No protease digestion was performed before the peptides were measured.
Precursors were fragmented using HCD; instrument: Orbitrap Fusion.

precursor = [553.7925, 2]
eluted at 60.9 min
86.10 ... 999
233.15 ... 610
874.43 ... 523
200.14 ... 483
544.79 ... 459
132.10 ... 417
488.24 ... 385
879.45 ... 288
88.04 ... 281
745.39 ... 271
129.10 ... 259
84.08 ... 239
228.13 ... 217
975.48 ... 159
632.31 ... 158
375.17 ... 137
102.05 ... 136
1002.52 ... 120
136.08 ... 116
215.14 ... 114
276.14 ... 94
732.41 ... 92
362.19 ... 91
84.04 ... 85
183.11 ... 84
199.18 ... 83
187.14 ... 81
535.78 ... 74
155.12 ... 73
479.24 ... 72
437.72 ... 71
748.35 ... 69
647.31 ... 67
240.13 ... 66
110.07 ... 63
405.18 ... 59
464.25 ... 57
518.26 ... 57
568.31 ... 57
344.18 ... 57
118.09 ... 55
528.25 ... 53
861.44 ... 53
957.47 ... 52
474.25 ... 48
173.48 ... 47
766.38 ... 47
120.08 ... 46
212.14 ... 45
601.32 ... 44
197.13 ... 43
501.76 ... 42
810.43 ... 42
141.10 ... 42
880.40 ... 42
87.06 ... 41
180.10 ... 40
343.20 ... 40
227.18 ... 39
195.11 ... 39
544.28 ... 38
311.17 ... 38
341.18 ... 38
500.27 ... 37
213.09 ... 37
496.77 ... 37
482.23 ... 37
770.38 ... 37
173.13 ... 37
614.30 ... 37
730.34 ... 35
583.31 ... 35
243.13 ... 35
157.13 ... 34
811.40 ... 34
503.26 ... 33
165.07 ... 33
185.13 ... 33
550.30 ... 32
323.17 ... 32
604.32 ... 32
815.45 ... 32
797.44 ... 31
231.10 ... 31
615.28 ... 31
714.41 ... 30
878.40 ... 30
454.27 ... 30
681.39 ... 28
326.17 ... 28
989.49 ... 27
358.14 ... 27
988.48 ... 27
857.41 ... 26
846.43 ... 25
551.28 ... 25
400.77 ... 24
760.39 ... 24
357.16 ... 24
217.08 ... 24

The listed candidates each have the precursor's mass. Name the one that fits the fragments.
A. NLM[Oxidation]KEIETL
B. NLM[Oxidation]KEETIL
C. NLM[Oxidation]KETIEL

A

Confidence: very strong
Assignments: y(1) +L (132.10), y(2) +T (233.15), y(3) +E (362.19), y(5) +EI (604.32), y(6) +K (732.41), y(7) +M[Oxidation] (879.45), y(8)^2+ +L (496.77), b(2) +NL (228.13), b(3) +M[Oxidation] (375.17), b(4) +K (503.26), b(5) +E (632.31), b(6) +I (745.39), b(7) +E (874.43), b(7)^2+ (437.72), b(8) +T (975.48), b(8)^2+ (488.24), y(2)-18 (215.14), y(3)-18 (344.18), y(6)-18 (714.41), y(7)-64 (815.45), y(7)-18 (861.44), b(3)-64 (311.17), b(3)-18 (357.16), b(3)-17 (358.14), b(5)-64 (568.31), b(5)-18 (614.30), b(5)-17 (615.28), b(6)-64 (681.39), b(7)-64 (810.43), b(7)-17 (857.41), b(8)-18 (957.47), b(8)-18^2+ (479.24), a(1) (87.06), a(2) (200.14), a(7) (846.43), precursor-18^2+ (544.79), internal-ET-18 (213.09), internal-ET (231.10), internal-EI (243.13), internal-M[Oxidation]K (276.14), internal-M[Oxidation]KE (405.18), internal-KEIE (500.27), internal-LM[Oxidation]KE (518.26), imm. E-18 (84.04), imm. K-17 (84.08), imm. L/I (86.10), imm. E (102.05)